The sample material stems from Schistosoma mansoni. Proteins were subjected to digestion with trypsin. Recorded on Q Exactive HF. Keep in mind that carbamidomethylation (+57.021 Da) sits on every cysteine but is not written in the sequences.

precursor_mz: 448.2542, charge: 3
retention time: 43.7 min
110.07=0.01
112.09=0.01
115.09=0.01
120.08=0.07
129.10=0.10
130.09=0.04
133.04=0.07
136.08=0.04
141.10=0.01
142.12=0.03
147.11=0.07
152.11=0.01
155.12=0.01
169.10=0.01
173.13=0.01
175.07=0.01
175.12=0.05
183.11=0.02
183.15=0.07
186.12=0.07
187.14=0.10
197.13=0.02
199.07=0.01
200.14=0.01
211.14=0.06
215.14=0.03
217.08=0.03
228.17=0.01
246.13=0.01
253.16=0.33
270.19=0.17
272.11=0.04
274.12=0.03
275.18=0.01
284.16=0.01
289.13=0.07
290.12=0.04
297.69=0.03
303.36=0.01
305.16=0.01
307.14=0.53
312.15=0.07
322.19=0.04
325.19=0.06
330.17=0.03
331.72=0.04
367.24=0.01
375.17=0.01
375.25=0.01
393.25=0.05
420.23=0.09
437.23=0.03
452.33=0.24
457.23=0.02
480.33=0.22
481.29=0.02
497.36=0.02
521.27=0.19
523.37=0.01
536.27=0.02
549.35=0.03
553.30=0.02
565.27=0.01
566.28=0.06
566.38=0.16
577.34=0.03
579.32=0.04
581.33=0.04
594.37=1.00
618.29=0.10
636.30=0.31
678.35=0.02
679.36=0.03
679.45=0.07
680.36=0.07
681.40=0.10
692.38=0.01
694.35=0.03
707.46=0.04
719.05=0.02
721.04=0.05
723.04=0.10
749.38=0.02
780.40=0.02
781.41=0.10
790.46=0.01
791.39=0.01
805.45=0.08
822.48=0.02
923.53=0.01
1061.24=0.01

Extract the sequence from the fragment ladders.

Neutral mass 1341.741 Da (precursor m/z 448.2542, 3+).

We read the y series from the C-terminus, starting from water plus a proton (19.018):
y1 147.11: +128.09 = K
y2 307.14: +160.03 = C(+57.02)
y3 420.23: +113.09 = L/I
y4 521.27: +101.04 = T
y5 636.30: +115.03 = D
y6 749.38: +113.08 = L/I
What is left from the last y ion to MH+: 593.37 = a gap of unknown composition

From the N-terminus, the b series, with one proton (1.007) as its origin:
b2 270.19: +269.18 = a gap that fits L/I + R (order open)
b3 367.24: +97.05 = P
b4 480.33: +113.09 = L/I
b5 594.37: +114.04 = N
b6 707.46: +113.09 = L/I
b7 822.48: +115.02 = D
b8 923.53: +101.05 = T
MH+ minus water minus the last b ion: 401.21 = a gap of unknown composition

What the steps support is <gap 269.18>PLNLDTLCK; they leave the rest open. L = Leu or Ile.

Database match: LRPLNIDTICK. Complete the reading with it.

The gap of 269.18 is LR, calculated 269.185.
The whole peptide comes to 1341.744 Da, against 1341.741 measured.

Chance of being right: 99%
Matched peaks: y1 (147.11), y2 (307.14), y3 (420.23), y4 (521.27), y5 (636.30), y6 (749.38), b2 (270.19), b3 (367.24), b4 (480.33), b5 (594.37), b5^2+ (297.69), b6 (707.46), b7 (822.48), b8 (923.53), y1-18 (129.10), y1-17 (130.09), y2-18 (289.13), y2-17 (290.12), y5-18 (618.29), b2-17 (253.16), b3-18^2+ (175.12), b5-17 (577.34), b7-17 (805.45), a4 (452.33), a5 (566.38), a6 (679.45), internal PL-28 (183.15), internal TI-28 (187.14), internal TI-18 (197.13), internal DT-18 (199.07), internal PL (211.14), internal TI (215.14), internal DT (217.08), internal IC-28 (246.13), internal IC (274.12), internal IDT-18 (312.15), internal PLN (325.19), internal IDT (330.17), internal TIC (375.17), internal RPLN (481.29), internal PLNID (553.30), R-17 immonium (112.09), C(cam) immonium (133.04)